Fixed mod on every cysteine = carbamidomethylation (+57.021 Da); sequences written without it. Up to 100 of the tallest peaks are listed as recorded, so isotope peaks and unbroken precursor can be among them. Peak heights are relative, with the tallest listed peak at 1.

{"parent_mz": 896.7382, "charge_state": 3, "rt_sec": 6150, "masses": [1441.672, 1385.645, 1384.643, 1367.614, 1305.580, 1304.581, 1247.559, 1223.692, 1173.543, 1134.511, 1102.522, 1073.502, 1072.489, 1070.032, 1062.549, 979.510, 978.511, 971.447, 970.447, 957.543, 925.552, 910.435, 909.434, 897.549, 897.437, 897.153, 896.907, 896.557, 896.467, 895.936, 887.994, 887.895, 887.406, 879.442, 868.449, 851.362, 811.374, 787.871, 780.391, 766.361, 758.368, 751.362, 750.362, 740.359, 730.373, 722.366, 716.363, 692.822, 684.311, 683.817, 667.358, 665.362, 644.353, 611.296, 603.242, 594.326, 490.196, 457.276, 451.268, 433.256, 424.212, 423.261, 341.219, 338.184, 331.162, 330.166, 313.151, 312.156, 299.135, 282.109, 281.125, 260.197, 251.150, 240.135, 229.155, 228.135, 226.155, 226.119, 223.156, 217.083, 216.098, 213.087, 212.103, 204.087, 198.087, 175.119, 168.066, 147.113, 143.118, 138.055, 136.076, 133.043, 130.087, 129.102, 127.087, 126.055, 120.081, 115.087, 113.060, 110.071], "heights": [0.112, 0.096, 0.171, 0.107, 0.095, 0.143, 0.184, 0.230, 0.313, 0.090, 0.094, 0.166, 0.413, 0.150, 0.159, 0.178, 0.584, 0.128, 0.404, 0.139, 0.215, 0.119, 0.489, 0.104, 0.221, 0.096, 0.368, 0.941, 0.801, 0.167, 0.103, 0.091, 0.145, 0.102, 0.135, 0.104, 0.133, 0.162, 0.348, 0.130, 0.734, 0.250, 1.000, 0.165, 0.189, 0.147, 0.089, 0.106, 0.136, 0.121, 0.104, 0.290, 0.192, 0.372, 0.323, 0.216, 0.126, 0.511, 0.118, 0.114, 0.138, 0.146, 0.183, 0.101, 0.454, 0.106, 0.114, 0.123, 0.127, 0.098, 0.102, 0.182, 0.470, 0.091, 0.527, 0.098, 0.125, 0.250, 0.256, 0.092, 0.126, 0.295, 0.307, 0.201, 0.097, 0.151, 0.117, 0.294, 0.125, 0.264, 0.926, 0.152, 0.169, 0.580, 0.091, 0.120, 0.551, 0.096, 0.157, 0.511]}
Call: HLSICFPDYNGPNTYEDAGNYIK
Match confidence: 0.99
PTMs: only the fixed ones
Formula: C120H170N30O39S
Calculated monoisotopic mass: 2687.1962 Da
Precursor error: -1.3 ppm
Backbone bonds with an ion: 17 of 22
From protein: Guanine nucleotide-binding protein G(t) subunit alpha-1 (GNAT1, P04695)
Residues: 278-300
Taxon: Bos taurus
Stretches of unproven order: H1-L2, P7-D8, Y9-N10, P12-N13, G19-N20
Peak labels: imm. H at 110.071, imm. F at 120.081, y1-H2O+ at 129.102, y1-NH3+ at 130.087, imm. C(cam) at 133.043, imm. Y at 136.076, y1+ at 147.113, NT-H2O internal at 198.087, PN internal at 212.103, PD internal at 213.087, NT internal at 216.098, a2+ at 223.156, b2+ at 251.150, y2+ at 260.197, PNT internal at 313.151, b3+ at 338.184, y3+ at 423.261, b4-H2O+ at 433.256, b4+ at 451.268, PDYN internal at 490.196, y5+ at 594.326, b5+ at 611.296, y6+ at 665.362, y12-H2O++ at 683.817, y12-NH3++ at 684.311, y12++ at 692.822, a6+ at 730.373, b6-H2O+ at 740.359, b6+ at 758.368, y7+ at 780.391, y8+ at 909.434, y8+ isotope at 910.435, b8+ at 970.447, b8+ isotope at 971.447, y9+ at 1072.489, y10+ at 1173.543, b10+ at 1247.559, b11+ at 1304.581, b11+ isotope at 1305.580, y12-NH3+ at 1367.614, y12+ at 1384.643, y12+ isotope at 1385.645, y13+ at 1441.672

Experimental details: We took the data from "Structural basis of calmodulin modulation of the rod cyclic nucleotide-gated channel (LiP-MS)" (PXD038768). Taxonomy: Bos taurus. Sample details: material: rod outer segment membranes. The peptides result from digestion with trypsin. Measured on Orbitrap Exploris 480 (HCD).